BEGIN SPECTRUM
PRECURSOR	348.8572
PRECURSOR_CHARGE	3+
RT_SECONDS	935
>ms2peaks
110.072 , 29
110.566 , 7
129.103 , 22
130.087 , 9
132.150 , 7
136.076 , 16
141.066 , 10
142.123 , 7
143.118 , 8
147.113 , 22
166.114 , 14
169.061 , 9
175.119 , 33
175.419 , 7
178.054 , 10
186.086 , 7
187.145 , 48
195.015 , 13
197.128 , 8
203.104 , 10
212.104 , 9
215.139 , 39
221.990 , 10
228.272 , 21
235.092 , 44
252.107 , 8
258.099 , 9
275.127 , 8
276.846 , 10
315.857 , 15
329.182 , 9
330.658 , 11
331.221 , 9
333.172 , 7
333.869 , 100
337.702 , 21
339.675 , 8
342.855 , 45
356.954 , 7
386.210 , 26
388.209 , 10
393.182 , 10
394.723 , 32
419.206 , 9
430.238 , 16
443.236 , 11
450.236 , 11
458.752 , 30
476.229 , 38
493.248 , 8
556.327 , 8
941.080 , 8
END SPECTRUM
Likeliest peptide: QGANTIERR
Assignment confidence: 99%
Modifications: none | Calculated monoisotopic mass: 1043.5472 Da | Cleavages seen: 6 of 8
Peak labels: 342.855 precursor-H2O+++, 175.119 y(1), 394.723 y(6)++, 458.752 y(8)++, 386.210 y(6)-NH3++, 337.702 y(5)++, 430.238 y(7)++, 166.114 y(2)++, 450.236 y(8)-NH3++, 443.236 y(3)-NH3, 329.182 internal NTI, 331.221 y(2), 169.061 b(2)-NH3, 556.327 y(4)-NH3, 186.086 b(2)

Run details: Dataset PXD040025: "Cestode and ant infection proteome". Derived from Temnothorax nylanderi. Proteins were digested with trypsin. Spectra were recorded on Q Exactive HF using HCD fragmentation.